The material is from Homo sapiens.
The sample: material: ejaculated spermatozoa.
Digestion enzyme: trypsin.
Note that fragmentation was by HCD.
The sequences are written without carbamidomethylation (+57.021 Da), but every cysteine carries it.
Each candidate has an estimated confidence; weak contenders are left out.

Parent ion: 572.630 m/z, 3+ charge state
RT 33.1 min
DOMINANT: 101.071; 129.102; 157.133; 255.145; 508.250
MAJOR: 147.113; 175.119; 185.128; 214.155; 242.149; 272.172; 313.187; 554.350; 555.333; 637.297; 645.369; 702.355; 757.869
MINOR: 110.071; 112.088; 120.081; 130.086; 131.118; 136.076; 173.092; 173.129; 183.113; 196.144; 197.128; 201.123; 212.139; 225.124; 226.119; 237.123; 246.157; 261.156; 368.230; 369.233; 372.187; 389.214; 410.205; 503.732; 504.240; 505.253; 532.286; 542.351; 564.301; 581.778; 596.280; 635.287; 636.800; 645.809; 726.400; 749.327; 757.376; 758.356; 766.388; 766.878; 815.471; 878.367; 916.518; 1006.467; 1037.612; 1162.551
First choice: ALQIQGVKENMDQNK
Estimated confidence: confident
Modifications: none | Theoretical neutral mass: 1714.8672 Da | Share of listed intensity explained: 48% | Species: Homo sapiens | Neutral mass: 1714.868 Da | Order taken from the database: A1-L2, G6-V7
Ions assigned:
101.07  immonium Q
129.10  y1-H2O
130.09  y1-NH3
147.11  y1
157.13  a2
185.13  b2
261.16  y2
313.19  b3
372.19  y3-NH3
389.21  y3
503.73  y8^2
504.24  y4
581.78  y10^2
635.29  y5
636.80  y11-H2O^2
637.30  y11-NH3^2
645.81  y11^2
702.36  y12^2
749.33  y6
757.38  y13-H2O^2
757.87  y13-NH3^2
766.39  y13^2
878.37  y7
1006.47  y8
1162.55  y10